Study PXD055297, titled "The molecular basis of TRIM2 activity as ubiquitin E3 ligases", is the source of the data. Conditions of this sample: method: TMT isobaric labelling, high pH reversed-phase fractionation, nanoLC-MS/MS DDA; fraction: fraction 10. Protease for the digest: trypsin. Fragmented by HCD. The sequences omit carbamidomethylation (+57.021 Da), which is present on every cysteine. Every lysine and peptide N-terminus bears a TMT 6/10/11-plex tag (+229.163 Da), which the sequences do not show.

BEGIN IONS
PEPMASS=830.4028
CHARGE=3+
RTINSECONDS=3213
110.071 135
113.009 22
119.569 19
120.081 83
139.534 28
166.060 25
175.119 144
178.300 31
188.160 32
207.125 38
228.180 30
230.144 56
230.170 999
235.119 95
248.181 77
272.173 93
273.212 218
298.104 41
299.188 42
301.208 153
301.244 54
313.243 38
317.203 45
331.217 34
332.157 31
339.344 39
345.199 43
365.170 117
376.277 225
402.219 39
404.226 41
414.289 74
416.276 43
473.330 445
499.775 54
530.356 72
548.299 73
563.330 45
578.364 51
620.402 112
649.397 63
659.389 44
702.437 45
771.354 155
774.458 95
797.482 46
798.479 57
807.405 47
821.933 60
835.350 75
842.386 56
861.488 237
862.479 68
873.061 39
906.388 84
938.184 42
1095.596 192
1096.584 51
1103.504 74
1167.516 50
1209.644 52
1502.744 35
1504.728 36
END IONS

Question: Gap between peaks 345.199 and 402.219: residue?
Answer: The step is 57.020; glycine (G) has residue mass 57.021 and matches it.

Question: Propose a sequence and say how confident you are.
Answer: DGNM[Oxidation]GDAFNINPHSGSIITQR (confident, 99%)

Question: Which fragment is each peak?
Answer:
| m/z | ion |
|---|---|
| 110.071 | imm. H |
| 120.081 | imm. F |
| 175.119 | y1+ |
| 230.170 | tag ion |
| 317.203 | a1+ |
| 345.199 | b1+ |
| 402.219 | b2+ |
| 404.226 | y3+ |
| 499.775 | y9++ |
| 548.299 | y10++ |
| 771.354 | b6-CH4SO+ |
| 774.458 | y7+ |
| 835.350 | b6+ |
| 842.386 | b7-CH4SO+ |
| 861.488 | y8+ |
| 906.388 | b7+ |
| 1095.596 | y10+ |
| 1103.504 | b9-CH4SO+ |
| 1167.516 | b9+ |
| 1209.644 | y11+ |

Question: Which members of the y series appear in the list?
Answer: y1, y3, y7, y8, y9, y10 and y11.